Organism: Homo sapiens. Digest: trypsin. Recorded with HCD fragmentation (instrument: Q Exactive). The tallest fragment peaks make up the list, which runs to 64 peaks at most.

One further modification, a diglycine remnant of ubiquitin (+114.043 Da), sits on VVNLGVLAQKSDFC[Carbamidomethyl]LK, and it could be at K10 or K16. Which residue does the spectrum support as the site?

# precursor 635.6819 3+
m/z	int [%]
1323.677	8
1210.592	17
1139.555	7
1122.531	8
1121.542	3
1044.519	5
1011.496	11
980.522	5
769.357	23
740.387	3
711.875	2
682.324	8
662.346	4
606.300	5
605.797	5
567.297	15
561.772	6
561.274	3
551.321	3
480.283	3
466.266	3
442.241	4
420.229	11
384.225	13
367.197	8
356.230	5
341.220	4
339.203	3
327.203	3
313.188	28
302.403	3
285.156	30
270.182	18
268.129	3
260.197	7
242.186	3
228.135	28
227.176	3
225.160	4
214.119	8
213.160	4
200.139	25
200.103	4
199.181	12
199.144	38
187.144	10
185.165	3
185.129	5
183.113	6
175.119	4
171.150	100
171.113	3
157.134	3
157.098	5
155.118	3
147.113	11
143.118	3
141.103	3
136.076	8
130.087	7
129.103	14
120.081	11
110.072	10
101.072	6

For y3 at 420.229, y4 at 567.297 and y6 at 769.357, K10 gives a match and placement on K16 gives none. With the modification at K10, the peptide reads VVNLGVLAQK[GG]SDFC[Carbamidomethyl]LK.

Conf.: very strong
Assignments:
- a2, 171.150
- b2, 199.144
- internal NLG, 285.156
- internal NL, 228.135
- b3, 313.188
- internal NL-CO, 200.139
- y6, 769.357
- internal LGV, 270.182
- y9, 1210.592
- y4, 567.297
- y1-H2O, 129.103
- internal VNLG, 384.225
- y3, 420.229
- y7, 1011.496
- y1, 147.113
- F immonium, 120.081
- internal VN, 214.119
- y10, 1323.677
- y5, 682.324
- y8-NH3, 1122.531
- y2, 260.197
- y1-NH3, 130.087
- y8, 1139.555
- Q immonium, 101.072
- y8-NH3^2+, 561.772
- y9^2+ isotope, 606.300
- y9^2+, 605.797
- internal GV, 157.098
- internal LA, 185.129
- internal AQK[GG], 442.241
- y10^2+, 662.346
- internal VL, 213.160
- internal GVLA, 341.220
- internal AQ, 200.103
- internal VL-CO, 185.165
- y2-H2O, 242.186
- internal LG-CO, 143.118
- internal LA-CO, 157.134
- b5-NH3, 466.266
- y12^2+, 740.387
- y8-H2O^2+, 561.274
- internal LG, 171.113
- y8-H2O, 1121.542
- internal VNL, 327.203
- y11^2+, 711.875